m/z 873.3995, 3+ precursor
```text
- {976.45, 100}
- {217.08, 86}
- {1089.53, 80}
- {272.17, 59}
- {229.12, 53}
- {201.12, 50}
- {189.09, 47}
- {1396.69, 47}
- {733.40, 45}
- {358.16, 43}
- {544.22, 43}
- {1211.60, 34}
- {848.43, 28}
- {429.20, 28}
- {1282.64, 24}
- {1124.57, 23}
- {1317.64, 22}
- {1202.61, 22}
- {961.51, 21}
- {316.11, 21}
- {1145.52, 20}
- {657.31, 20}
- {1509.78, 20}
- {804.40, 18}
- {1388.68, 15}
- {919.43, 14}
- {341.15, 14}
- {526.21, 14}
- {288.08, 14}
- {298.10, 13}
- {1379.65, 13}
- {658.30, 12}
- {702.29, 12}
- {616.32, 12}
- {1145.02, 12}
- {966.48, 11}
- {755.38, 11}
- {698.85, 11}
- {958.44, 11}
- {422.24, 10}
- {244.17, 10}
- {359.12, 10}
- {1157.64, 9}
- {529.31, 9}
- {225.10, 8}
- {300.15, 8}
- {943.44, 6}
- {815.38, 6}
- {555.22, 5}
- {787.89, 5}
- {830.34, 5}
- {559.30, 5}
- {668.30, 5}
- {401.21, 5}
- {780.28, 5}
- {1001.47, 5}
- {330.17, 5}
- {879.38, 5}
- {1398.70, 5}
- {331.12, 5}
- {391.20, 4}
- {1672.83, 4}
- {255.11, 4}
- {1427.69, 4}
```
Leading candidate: SEIN[+0.9840]GDAGSNYINASYIDGFKEPR
Confidence: very likely
Runners-up: SEINGDAGSN[+0.9840]YINASYIDGFKEPR, long shot
Mods: deamidation on N4
Elemental formula: C113H168N30O42
Theoretical neutral mass: 2617.1932 Da
Precursor mass error: -6.3 ppm
Share of listed intensity explained: 47%
Source protein: Receptor-type tyrosine-protein phosphatase C (PTPRC, P08575)
Protein positions: 697-720
Taxon: Homo sapiens
Observed mass: 2617.177 Da
Order not fixed by the main ion series: S1-E2, N4-D6, A7-N10, G19-F20, P23-R24
What each peak is, assuming the first: 272.17 y2+, 401.21 y3+, 529.31 y4+, 733.40 y6+, 848.43 y7+, 961.51 y8+, 1124.57 y9+, 1211.60 y10+, 1282.64 y11+, 1396.69 y12+, 698.85 y12++, 1509.78 y13+, 755.38 y13++, 1672.83 y14+, 1001.47 y18++, 1145.02 y21++, 217.08 b2+, 330.17 b3+, 1379.65 y12-NH3+, 189.09 a2+, 288.08 internal N[+0.9840]GD, 331.12 internal DAGS, 358.16 internal EIN[+0.9840], 359.12 internal N[+0.9840]GDA, 391.20 internal NYI, 1145.52 y21++ isotope

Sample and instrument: The specimen is from Homo sapiens. Sample details: clinical group: rheumatoid arthritis; material: CD8+ T cells; method: LC-MS/MS Q Exactive. Ions fragmented via HCD.